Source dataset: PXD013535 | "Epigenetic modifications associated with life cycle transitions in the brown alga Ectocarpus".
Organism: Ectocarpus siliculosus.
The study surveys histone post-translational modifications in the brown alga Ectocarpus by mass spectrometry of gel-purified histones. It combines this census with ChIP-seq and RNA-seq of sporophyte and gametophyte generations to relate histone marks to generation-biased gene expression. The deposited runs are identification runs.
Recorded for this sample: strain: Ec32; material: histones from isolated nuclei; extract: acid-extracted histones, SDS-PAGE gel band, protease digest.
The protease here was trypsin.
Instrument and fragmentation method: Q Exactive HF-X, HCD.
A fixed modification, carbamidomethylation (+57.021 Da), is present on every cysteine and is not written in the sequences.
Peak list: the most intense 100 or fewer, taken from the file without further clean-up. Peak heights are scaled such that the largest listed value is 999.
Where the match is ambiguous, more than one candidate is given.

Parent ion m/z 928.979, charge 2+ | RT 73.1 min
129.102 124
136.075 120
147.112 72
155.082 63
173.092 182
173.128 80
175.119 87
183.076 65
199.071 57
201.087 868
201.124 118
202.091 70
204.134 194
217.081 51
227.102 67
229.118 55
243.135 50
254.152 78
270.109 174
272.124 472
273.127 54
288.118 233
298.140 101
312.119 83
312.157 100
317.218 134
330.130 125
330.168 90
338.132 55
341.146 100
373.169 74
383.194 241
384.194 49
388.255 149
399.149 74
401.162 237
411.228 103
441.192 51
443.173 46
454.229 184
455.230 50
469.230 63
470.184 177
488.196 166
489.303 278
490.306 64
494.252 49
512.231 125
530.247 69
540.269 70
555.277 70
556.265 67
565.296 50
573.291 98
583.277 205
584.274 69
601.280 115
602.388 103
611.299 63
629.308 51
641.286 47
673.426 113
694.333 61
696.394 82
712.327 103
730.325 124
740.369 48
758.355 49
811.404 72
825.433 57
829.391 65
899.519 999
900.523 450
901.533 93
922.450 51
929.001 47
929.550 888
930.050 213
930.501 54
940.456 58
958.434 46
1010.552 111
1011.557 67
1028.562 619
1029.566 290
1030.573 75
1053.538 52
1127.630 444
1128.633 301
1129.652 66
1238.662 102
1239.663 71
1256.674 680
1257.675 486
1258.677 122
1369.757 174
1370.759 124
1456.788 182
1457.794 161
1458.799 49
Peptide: AEAESIEVEPEALTALGK 99%
Modifications: none | Molecular formula: C80H133N19O31 | Calculated mass: 1855.9415 Da | Bonds covered: 15 of 17 | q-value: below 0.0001 | Organism: Ectocarpus siliculosus | Residues the ladder does not order: A1-E2, P10-E11
Peak annotations: 899.519 = y9, 201.087 = b2, 1256.674 = y12, 1028.562 = y10, 1257.675 = y12 iso1, 272.124 = b3, 900.523 = y9 iso1, 1127.630 = y11, 1128.633 = y11 iso1, 1029.566 = y10 iso1, 489.303 = y5, 401.162 = b4, 288.118 = internal-AES, 583.277 = b6-H2O, 204.134 = y2, 173.092 = a2, 1456.788 = y14, 470.184 = b5-H2O, 1369.757 = y13, 270.109 = internal-AES-H2O, 488.196 = b5, 1457.794 = y14 iso1, 388.255 = y4, 317.218 = y3, 330.130 = internal-EAE, 730.325 = b7, 129.102 = y1-H2O, 1370.759 = y13 iso1, 1258.677 = y12 iso2, 201.124 = internal-SI, 601.280 = b6, 673.426 = y7, 1010.552 = y10-H2O, 602.388 = y6, 1238.662 = y12-H2O, 298.140 = internal-PEA, 312.157 = internal-ESI-H2O, 573.291 = a6, 901.533 = y9 iso2, 330.168 = internal-ESI, 312.119 = internal-EAE-H2O, 173.128 = internal-SI-CO, 1030.573 = y10 iso2, 373.169 = a4, 147.112 = y1, 1239.663 = y12-H2O iso1, 202.091 = b2 iso1, 1011.557 = y10-H2O iso1, 227.102 = internal-EP, 183.076 = b2-H2O, 829.391 = b8, 490.306 = y5 iso1, 199.071 = internal-ES-H2O, 229.118 = internal-EV, 273.127 = b3 iso1, 217.081 = internal-ES, 243.135 = internal-IE, 1458.799 = y14 iso2, 958.434 = b9